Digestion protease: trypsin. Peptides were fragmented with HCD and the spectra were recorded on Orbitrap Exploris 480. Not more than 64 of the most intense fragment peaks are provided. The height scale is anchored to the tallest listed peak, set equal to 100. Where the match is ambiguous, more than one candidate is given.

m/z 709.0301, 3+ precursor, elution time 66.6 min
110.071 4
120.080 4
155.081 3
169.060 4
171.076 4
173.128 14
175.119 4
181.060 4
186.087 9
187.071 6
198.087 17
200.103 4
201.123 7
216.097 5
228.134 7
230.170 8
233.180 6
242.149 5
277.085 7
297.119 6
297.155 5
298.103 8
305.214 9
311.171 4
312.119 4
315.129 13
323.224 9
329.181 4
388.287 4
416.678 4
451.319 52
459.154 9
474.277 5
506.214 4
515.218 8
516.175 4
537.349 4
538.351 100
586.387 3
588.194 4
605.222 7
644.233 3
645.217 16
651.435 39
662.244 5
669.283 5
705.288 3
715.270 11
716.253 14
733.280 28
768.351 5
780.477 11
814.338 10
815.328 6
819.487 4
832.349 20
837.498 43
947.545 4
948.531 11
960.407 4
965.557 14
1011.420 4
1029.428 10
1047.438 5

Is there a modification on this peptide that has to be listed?
Yes. What should be reported: oxidation on M4 and a TMTpro tag on K17.

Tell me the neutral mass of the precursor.
2124.068 Da, obtained as 3 × (m/z − 1.00728).

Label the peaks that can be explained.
{"451.32": "y1", "538.35": "y2", "651.44": "y3", "780.48": "y4", "837.50": "y5", "965.56": "y6", "200.10": "b2", "605.22": "b5", "662.24": "b6", "733.28": "b7", "832.35": "b8", "960.41": "b9", "1047.44": "b10", "819.49": "y5-18", "947.55": "y6-18", "948.53": "y6-17", "474.28": "y6-18^2+", "312.12": "b3-17", "459.15": "b4-17", "588.19": "b5-17", "644.23": "b6-18", "645.22": "b6-17", "669.28": "b7-64", "715.27": "b7-18", "716.25": "b7-17", "768.35": "b8-64", "814.34": "b8-18", "815.33": "b8-17", "1029.43": "b10-18", "705.29": "a7", "169.06": "internal EG-18", "173.13": "internal SI-28", "186.09": "internal QG", "187.07": "internal EG", "198.09": "internal QS-18", "201.12": "internal SI", "216.10": "internal QS", "228.13": "internal VQ", "242.15": "internal IQ", "277.09": "internal EM(+15.99)", "297.12": "internal QGE-18", "311.17": "internal QSI-18", "315.13": "internal QGE", "329.18": "internal QSI", "305.21": "whole tag"}

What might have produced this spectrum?
#1 QAEM(+15.99)EGAVQSIQGELSK(+304.21) [almost certain, 99%]